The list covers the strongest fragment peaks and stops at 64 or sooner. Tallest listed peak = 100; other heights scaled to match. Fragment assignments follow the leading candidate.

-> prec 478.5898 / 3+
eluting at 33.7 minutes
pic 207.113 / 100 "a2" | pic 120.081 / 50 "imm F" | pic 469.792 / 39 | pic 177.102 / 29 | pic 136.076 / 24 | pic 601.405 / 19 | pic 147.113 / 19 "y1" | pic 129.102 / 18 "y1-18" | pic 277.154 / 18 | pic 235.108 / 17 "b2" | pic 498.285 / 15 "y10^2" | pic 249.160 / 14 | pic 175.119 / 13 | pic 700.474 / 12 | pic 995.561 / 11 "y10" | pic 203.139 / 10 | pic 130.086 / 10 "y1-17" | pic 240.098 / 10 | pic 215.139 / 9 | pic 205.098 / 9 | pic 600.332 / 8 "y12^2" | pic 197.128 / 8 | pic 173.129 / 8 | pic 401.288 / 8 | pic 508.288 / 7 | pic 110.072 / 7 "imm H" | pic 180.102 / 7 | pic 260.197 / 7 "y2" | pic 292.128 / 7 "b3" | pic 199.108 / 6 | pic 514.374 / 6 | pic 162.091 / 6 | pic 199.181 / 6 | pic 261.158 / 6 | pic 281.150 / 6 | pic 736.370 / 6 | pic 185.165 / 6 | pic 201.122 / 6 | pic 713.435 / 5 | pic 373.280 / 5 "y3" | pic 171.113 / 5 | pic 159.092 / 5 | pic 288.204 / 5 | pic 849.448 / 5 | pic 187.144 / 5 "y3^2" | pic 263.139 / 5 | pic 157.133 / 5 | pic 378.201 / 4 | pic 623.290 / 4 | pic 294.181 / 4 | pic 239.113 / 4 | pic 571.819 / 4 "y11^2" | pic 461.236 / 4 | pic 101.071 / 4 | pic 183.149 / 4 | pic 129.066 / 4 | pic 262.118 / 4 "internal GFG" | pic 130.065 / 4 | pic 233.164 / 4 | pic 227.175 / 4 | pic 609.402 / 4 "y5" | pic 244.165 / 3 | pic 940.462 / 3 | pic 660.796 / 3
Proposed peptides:
  SFGFGGSNAHVIIK: 99%
Mods: none; Elemental formula: C66H100N18O18; Calculated monoisotopic mass: 1432.7463 Da; Precursor error: +0.9 ppm; Explained intensity: 43%; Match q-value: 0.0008; Taxon: Psylliodes chrysocephalus; Order not shown by the fragments: S1-F2, G5-A9, H10-V11

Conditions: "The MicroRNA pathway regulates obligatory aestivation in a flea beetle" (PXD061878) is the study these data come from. Taxonomy: Psylliodes chrysocephalus. Sample conditions: material: whole body, adult females (pool of 4). The protein sample was treated with trypsin for digestion. The peptide ions were fragmented by HCD; the mass spectrometer was Q Exactive.